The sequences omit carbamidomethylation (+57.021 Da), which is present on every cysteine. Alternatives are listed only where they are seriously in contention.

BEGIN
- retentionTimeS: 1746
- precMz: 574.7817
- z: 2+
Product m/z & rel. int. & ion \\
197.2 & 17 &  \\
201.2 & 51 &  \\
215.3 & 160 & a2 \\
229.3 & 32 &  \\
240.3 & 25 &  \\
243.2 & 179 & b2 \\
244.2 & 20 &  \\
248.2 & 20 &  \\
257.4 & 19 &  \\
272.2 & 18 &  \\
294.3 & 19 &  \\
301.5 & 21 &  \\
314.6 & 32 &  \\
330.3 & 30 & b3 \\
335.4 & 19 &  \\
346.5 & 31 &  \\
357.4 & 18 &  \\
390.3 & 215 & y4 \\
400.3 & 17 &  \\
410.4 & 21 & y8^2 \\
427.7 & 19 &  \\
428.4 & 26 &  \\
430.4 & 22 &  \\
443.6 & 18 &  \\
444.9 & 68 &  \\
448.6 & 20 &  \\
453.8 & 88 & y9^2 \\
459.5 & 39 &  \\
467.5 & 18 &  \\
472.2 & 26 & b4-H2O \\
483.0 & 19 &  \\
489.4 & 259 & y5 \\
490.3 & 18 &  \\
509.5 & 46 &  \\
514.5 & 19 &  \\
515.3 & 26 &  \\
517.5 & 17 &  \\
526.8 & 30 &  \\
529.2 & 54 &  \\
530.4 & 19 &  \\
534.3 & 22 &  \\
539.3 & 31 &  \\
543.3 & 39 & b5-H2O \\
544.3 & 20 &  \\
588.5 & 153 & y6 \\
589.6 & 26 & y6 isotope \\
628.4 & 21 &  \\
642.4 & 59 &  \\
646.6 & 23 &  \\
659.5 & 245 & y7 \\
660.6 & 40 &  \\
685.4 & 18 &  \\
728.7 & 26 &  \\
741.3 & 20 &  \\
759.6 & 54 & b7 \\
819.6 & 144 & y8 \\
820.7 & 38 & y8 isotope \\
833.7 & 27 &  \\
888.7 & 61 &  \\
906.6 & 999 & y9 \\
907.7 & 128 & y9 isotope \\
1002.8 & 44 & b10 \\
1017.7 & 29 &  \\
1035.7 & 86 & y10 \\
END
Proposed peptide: IESCAVVGGEK (high, 99%)
Formula: C47H81N13O18S
Calculated mass: 1147.5543 Da
Precursor error: -4.8 ppm
Share of listed intensity explained: 70%
Bonds covered: 8 of 10
Taxon: Drosophila melanogaster
Order taken from the database: G8-E10

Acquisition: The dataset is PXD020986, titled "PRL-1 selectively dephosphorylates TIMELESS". The sample material stems from Drosophila melanogaster. Experimental condition: strain: S2; material: cells, immunoprecipitated gel band. The peptides result from digestion with trypsin. Instrument: LTQ Orbitrap Elite; fragmentation: CID. Fragment tolerance: 0.5 m/z.